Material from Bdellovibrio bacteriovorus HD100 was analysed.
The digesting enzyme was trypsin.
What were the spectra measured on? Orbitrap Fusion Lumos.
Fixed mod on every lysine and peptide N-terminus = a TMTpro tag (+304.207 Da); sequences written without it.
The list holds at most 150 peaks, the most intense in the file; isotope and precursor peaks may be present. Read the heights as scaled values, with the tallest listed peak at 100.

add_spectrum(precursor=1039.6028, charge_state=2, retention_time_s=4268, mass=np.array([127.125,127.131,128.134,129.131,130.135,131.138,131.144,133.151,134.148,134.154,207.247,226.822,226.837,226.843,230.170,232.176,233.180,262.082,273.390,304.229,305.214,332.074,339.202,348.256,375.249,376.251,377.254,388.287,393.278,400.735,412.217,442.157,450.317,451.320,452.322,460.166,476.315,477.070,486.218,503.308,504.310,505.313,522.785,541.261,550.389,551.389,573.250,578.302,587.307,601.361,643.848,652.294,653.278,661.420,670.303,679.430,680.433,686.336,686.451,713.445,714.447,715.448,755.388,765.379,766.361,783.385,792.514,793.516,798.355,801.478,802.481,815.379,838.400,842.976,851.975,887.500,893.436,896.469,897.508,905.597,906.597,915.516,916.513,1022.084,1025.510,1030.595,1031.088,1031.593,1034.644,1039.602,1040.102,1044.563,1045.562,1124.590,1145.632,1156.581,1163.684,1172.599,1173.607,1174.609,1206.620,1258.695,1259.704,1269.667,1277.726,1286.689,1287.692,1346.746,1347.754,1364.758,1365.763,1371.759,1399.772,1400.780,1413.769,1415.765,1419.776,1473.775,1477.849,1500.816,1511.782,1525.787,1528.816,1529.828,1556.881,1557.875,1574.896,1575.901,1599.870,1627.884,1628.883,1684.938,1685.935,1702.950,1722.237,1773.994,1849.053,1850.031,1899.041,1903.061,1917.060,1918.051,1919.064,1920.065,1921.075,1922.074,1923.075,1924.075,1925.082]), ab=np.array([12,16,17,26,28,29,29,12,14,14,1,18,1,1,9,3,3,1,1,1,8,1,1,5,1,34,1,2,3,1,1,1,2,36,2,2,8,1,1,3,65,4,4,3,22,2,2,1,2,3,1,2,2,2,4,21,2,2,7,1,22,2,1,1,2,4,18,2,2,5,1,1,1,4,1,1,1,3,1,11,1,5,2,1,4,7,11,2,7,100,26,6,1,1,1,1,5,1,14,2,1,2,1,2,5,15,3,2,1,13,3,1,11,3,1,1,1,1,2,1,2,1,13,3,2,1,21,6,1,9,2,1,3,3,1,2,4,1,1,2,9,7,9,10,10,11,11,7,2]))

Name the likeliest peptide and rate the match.
AQPISNEELLEVK
Conf.: high

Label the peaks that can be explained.
  127.125 reporter
  127.131 reporter
  128.134 reporter
  129.131 reporter
  130.135 reporter
  131.138 reporter
  131.144 reporter
  133.151 reporter
  134.148 reporter
  134.154 reporter
  305.214 whole tag
  339.202 internal QPI
  348.256 a1
  376.251 b1
  377.254 b1+i
  412.217 internal PISN
  451.320 y1
  452.322 y1+i
  460.166 internal SNEE
  476.315 a2
  486.218 internal NEEL
  504.310 b2
  505.313 b2+i
  541.261 internal PISNE
  550.389 y2
  551.389 y2+i
  601.361 b3
  661.420 y3-H2O
  670.303 internal PISNEE
  679.430 y3
  680.433 y3+i
  686.451 a4
  714.447 b4
  715.448 b4+i
  792.514 y4
  793.516 y4+i
  801.478 b5
  802.481 b5+i
  842.976 y12-H2O^2
  851.975 y12^2
  897.508 b6-H2O
  905.597 y5
  906.597 y5+i
  915.516 b6
  916.513 b6+i
  1030.595 parent-H2O^2
  1031.088 parent-NH3^2
  1031.593 parent-NH3^2+i
  1034.644 y6
  1039.602 parent^2
  1040.102 parent^2+i
  1044.563 b7
  1045.562 b7+i
  1156.581 b8-NH3
  1163.684 y7
  1173.607 b8
  1174.609 b8+i
  1258.695 a9
  1259.704 a9+i
  1269.667 b9-NH3
  1277.726 y8
  1286.689 b9
  1287.692 b9+i
  1346.746 y9-H2O
  1347.754 y9-H2O+i
  1364.758 y9
  1365.763 y9+i
  1399.772 b10
  1400.780 b10+i
  1477.849 y10
  1500.816 a11
  1511.782 b11-NH3
  1528.816 b11
  1529.828 b11+i
  1556.881 y11-H2O
  1557.875 y11-H2O+i
  1574.896 y11
  1575.901 y11+i
  1627.884 b12
  1628.883 b12+i
  1684.938 y12-H2O
  1685.935 y12-NH3
  1702.950 y12

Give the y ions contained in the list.
y1, y2, y3, y4, y5, y6, y7, y8, y9, y10, y11 and y12.